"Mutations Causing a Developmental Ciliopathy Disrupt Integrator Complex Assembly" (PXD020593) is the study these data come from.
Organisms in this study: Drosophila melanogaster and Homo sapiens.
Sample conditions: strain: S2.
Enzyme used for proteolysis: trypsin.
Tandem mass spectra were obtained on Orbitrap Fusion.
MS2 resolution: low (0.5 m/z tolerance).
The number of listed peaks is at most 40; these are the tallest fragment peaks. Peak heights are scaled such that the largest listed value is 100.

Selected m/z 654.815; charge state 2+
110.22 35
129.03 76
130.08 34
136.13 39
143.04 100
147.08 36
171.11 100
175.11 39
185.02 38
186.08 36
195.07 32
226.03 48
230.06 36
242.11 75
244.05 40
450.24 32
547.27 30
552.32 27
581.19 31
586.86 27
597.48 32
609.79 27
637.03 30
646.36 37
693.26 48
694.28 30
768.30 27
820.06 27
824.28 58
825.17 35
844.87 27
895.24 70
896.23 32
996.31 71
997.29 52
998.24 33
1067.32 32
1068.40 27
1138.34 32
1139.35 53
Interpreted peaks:
| m/z | ion |
|---|---|
| 143.04 | a2 |
| 171.11 | b2 |
| 175.11 | y1 |
| 242.11 | b3 |
| 450.24 | y4 |
| 693.26 | y6 |
| 824.28 | y7 |
| 825.17 | y7+i |
| 895.24 | y8 |
| 896.23 | y8+i |
| 996.31 | y9 |
| 997.29 | y9+i |
| 1067.32 | y10 |
| 1068.40 | y10+i |
| 1138.34 | y11 |
Top candidate: AVAATAMNETSSR
Assignment confidence: 99%
Not ruled out: none in contention
Chemical formula: C51H89N17O21S
Calculated mass: 1307.6140 Da
Share of listed intensity explained: 47%
Cleavages seen: 8 of 12
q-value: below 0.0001
Protein: EG:BACR25B3.9 protein (Klp3A, Q9XZ29)
Location: 198-210
Species: Drosophila melanogaster
Precursor neutral mass: 1307.615 Da